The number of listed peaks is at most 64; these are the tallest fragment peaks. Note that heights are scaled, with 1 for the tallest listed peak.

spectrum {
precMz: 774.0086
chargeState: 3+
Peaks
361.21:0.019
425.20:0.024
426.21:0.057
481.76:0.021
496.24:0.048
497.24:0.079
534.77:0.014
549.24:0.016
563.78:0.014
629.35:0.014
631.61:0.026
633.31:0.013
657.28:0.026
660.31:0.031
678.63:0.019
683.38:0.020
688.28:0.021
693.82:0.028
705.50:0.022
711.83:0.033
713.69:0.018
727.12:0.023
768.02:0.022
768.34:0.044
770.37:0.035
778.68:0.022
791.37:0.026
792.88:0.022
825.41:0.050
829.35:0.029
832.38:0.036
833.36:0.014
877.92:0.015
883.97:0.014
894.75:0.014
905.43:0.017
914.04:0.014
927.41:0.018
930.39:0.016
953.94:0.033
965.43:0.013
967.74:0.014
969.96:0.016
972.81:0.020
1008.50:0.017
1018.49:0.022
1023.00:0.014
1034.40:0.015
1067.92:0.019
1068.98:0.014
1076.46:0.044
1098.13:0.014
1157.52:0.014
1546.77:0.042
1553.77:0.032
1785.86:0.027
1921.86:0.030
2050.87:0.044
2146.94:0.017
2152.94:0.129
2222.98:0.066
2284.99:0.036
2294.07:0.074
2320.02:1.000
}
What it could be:
1) PATEEELC(cam)QVEEGDKEDVDK, probability 90%
PTMs: carbamidomethylation on C8 | Molecular formula: C94H150N24O42S | Calculated monoisotopic mass: 2319.0060 Da | Error: -0.9 ppm | Explained intensity: 51% | Bond coverage: 10 of 19 | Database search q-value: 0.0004 | Taxon: Homo sapiens | Peptide ends: one end was not made by the enzyme
Labelled peaks: y(3)+ (361.21) | b(6)+ (657.28) | prec-H2O+++ (768.02) | prec-NH3+++ (768.34) | b(7)+ (770.37) | y(14)++ (832.38) | y(8)+ (905.43) | b(8)+ (930.39) | y(18)++ (1076.46) | b(10)+ (1157.52) | y(16)+ (1921.86) | y(17)+ (2050.87) | y(19)+ (2222.98) | prec+ (2320.02)

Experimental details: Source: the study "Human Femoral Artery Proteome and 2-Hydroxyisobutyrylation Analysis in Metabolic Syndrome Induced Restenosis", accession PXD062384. Sample from Homo sapiens. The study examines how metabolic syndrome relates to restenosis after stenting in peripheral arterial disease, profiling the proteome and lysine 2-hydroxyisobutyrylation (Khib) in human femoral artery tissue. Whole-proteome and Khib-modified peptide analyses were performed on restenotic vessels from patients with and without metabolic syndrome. enzyme=trypsin. The mass spectrometer was timsTOF Pro. Peaks come from MaxQuant's processed lists, in which most multiply charged fragments are given as 1+.